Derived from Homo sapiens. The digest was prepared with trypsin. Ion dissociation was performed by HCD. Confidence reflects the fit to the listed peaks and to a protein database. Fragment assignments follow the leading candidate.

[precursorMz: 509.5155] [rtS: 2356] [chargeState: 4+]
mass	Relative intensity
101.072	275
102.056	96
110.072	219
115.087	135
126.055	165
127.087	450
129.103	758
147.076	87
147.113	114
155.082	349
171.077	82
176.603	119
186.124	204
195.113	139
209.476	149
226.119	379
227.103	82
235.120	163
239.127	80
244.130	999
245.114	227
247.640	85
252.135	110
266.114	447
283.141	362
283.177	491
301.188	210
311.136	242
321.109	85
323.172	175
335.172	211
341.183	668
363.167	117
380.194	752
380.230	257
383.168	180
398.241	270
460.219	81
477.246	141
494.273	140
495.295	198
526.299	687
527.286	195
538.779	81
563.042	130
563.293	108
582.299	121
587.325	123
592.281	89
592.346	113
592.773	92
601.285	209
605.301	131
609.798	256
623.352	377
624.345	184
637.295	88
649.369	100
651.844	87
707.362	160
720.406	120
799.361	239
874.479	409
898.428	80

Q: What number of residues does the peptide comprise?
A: 20 amino acid residues.

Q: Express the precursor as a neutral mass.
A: The value is 2034.033 Da, the product of (m/z − 1.00728) and 4.

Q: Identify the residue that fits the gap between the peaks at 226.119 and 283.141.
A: The peaks are 57.022 apart, matching glycine (G) with residue mass 57.021.

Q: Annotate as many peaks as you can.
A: {"101.072": "immonium Q", "102.056": "immonium E", "129.103": "y1-18", "147.113": "y1", "186.124": "y2-18", "226.119": "b2", "252.135": "internal-GPP", "266.114": "b3-17", "283.141": "b3", "283.177": "y3-18", "301.188": "y3", "323.172": "internal-PPQ", "363.167": "b4-17", "380.194": "b4", "380.230": "y4-18", "398.241": "y4", "460.219": "b5-17", "477.246": "b5", "495.295": "y5", "587.325": "y12^2+", "592.346": "y6", "605.301": "b6", "637.295": "internal-PPQQEG", "649.369": "y7", "651.844": "y13^2+", "707.362": "y14-17^2+", "874.479": "y9"}

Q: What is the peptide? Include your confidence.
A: PQGPPQQEGNKPQGPPPPGK
Probability: 99%
Runners-up: -

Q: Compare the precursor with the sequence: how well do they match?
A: Theoretical m/z = 509.5143, thus error = +2.3 ppm.

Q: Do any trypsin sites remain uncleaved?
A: No missed sites.